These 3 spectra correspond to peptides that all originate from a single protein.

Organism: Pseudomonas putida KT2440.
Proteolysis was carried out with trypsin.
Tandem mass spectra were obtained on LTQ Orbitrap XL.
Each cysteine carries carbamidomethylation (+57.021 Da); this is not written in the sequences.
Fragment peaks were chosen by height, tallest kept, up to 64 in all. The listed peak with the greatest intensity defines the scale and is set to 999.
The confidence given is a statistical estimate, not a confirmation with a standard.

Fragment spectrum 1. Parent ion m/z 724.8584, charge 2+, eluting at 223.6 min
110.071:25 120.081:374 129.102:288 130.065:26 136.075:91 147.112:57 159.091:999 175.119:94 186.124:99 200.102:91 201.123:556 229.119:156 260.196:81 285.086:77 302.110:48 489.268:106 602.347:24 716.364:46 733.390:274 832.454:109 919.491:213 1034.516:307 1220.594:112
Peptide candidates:
#1 DLWDSVMINDLK: 0.99
Fragment ions: 147.112 -> y1; 260.196 -> y2; 489.268 -> y4; 602.347 -> y5; 733.390 -> y6; 832.454 -> y7; 919.491 -> y8; 1034.516 -> y9; 1220.594 -> y10; 229.119 -> b2; 129.102 -> y1-18; 716.364 -> y6-17; 201.123 -> a2; 159.091 -> immonium W

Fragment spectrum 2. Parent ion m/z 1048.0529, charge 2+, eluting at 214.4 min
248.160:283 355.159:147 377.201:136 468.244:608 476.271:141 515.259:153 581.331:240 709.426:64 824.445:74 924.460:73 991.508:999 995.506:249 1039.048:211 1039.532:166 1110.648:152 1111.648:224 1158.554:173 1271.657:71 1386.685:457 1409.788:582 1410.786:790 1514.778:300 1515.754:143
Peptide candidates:
#1 IPQELKDLYATAFEVETK: 0.99
Fragment ions: 248.160 -> y2; 377.201 -> y3; 476.271 -> y4; 924.460 -> y8; 995.506 -> y9; 1158.554 -> y10; 1271.657 -> y11; 1386.685 -> y12; 1514.778 -> y13; 991.508 -> y17^2; 468.244 -> b4; 581.331 -> b5; 709.426 -> b6; 824.445 -> b7; 1039.048 -> prec-18^2; 1039.532 -> prec-17^2; 355.159 -> int PQE

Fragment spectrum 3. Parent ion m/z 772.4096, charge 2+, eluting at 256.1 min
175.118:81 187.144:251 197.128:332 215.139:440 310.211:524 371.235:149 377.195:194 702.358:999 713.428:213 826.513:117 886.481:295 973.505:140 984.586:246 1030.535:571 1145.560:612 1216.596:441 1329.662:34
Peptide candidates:
#1 ITLADGSLAPLDMAR: 0.99
Fragment ions: 175.118 -> y1; 377.195 -> y3; 702.358 -> y6; 886.481 -> y8; 973.505 -> y9; 1030.535 -> y10; 1145.560 -> y11; 1216.596 -> y12; 215.139 -> b2; 197.128 -> b2-18; 310.211 -> b3-18; 187.144 -> a2

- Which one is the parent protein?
  Ribonucleoside-diphosphate reductase (nrdA, Q88NM8).

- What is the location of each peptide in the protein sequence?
  ITLADGSLAPLDMAR (150-164), DLWDSVMINDLK (817-828), IPQELKDLYATAFEVETK (840-857).

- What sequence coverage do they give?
  Coverage 5% (45/959 residues).